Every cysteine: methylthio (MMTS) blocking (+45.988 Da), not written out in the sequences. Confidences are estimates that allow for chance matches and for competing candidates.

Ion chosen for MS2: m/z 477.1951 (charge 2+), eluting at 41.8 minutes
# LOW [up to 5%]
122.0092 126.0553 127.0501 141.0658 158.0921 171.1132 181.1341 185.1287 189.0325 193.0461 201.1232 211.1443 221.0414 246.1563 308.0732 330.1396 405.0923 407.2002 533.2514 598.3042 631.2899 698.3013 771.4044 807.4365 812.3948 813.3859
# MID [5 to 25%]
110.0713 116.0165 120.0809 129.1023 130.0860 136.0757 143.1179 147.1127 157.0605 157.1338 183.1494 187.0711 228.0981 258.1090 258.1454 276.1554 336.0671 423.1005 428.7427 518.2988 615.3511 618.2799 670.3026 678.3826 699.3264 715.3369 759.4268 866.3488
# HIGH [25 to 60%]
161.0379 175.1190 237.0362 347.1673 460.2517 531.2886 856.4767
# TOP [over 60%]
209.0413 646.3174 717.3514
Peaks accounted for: y1 at 175.1190; y3 at 347.1673; y4 at 460.2517; y5 at 531.2886; y6 at 646.3174; y7 at 717.3514; y8 at 866.3488; b2 at 237.0362; b3 at 308.0732; b4 at 423.1005; y1-NH3 at 158.0921; y3-NH3 at 330.1396; b4-H2O at 405.0923; a2 at 209.0413; internal LG-CO at 143.1179; internal AL-CO at 157.1338; internal LG at 171.1132; internal AL at 185.1287; internal AD at 187.0711; internal CA-CO at 193.0461; internal CA at 221.0414; internal ADA at 258.1090; internal CAD at 336.0671
Interpretation: SCADALGDR
Certainty: 0.99
PTMs: only the fixed ones
Chemical formula: C35H60N12O15S2
Error: +1.5 ppm
Explained intensity: 59%
Bonds covered: 7 of 8
Precursor neutral mass: 952.376 Da
Stretches of unproven order: G7-D8

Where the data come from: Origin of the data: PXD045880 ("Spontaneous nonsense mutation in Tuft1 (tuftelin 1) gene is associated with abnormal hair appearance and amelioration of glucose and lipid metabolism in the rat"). Taxonomy: Rattus norvegicus. Conditions of this sample: strain: BXH6 recombinant inbred; material: liver; genotype: wild type. Proteolysis was carried out with trypsin. Spectra from Orbitrap Exploris 480, fragmentation method HCD.